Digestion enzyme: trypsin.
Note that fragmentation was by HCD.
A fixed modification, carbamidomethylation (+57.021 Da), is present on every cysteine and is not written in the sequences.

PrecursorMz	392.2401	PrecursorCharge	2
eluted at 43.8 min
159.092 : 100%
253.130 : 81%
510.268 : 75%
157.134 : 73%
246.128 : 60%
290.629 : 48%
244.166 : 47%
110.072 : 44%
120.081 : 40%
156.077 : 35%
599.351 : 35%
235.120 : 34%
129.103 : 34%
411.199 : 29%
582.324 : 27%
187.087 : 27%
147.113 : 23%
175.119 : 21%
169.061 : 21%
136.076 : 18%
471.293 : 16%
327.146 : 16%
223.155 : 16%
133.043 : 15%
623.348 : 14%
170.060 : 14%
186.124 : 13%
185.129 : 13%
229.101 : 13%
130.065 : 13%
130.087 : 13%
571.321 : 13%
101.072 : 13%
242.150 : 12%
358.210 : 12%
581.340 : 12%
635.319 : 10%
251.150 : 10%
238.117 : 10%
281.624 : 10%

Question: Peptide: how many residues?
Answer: Length: 7 residues.

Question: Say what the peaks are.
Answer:
147.113  y1
244.166  y2
358.210  y3
471.293  y4
599.351  y5
185.129  b2
129.103  y1-H2O
130.087  y1-NH3
582.324  y5-NH3
157.134  a2
101.072  imm. Q

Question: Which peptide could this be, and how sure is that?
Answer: ALQLNPK (prob. 99%)